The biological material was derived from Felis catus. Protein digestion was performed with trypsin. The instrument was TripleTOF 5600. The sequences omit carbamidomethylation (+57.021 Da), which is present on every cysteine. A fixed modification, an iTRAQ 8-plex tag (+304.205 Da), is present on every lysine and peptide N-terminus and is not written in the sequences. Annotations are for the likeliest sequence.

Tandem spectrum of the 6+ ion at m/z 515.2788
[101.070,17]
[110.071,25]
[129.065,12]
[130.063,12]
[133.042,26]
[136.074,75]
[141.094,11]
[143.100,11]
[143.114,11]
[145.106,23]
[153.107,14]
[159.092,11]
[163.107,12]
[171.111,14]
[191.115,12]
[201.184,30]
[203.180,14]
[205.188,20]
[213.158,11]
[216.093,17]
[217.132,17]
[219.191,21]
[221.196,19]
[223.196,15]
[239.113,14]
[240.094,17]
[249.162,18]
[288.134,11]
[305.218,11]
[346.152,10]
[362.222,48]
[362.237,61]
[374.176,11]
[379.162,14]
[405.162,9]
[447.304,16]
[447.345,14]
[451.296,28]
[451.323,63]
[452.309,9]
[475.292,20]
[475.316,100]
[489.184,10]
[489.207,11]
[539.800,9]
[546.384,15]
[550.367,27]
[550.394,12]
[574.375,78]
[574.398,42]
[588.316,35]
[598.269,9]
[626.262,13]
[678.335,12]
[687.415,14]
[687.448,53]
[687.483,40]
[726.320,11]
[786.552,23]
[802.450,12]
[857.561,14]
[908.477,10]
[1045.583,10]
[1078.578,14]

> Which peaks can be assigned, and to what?
451.323 y1 +K; 550.394 y2 +V; 687.448 y3 +H; 1078.578 y6 +FED; 539.800 y6(2+); 588.316 y7(2+) +P; 362.237 b1 +G; 475.316 b2 +L; 574.398 b3 +V; 687.483 b4 +L; 786.552 b5 +V; 857.561 b6 +A; 546.384 a3; 374.176 int. PFE; 379.162 int. SQY; 405.162 int. CPF; 626.262 int. PFEDH; 110.071 Imm-H; 136.074 Imm-Y; 305.218 cleaved tag

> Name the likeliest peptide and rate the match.
GLVLVAFSQYLQQCPFEDHVK
Assignment confidence: 0.99